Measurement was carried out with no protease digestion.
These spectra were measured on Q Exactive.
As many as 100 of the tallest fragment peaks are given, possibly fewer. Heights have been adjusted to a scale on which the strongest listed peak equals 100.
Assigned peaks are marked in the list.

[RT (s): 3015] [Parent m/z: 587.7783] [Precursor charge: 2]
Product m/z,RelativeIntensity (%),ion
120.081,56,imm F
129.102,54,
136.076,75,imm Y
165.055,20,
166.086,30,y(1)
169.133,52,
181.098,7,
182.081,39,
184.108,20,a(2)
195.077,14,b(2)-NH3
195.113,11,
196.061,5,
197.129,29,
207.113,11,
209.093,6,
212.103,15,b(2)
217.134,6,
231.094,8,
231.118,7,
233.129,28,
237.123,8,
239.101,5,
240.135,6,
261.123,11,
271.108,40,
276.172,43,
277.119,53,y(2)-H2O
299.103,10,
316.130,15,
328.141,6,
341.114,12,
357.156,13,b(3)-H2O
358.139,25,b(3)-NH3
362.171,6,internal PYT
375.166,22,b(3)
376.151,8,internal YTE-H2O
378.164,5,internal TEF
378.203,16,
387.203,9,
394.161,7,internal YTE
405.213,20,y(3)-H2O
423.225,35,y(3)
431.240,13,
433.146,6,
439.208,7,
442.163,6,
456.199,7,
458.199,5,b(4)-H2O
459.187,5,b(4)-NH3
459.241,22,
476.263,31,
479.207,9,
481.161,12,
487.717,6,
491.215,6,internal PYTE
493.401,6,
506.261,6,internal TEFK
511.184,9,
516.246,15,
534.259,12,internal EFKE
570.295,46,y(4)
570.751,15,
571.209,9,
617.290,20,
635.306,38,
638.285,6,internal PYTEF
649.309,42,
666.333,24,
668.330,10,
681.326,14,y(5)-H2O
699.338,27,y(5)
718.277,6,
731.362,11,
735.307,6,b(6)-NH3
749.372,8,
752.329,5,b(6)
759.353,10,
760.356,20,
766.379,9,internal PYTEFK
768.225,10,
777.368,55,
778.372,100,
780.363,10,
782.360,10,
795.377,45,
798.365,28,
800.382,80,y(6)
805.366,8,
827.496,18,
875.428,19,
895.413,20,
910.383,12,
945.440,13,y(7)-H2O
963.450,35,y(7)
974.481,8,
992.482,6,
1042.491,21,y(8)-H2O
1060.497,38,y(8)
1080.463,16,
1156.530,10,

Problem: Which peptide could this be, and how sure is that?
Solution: NPYTEFKEF (high)

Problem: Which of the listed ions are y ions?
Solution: y1, y3, y4, y5, y6, y7 and y8.

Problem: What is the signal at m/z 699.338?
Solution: The signal at m/z 699.338 corresponds to y(5), namely the last 5 residues (EFKEF), charge 1+.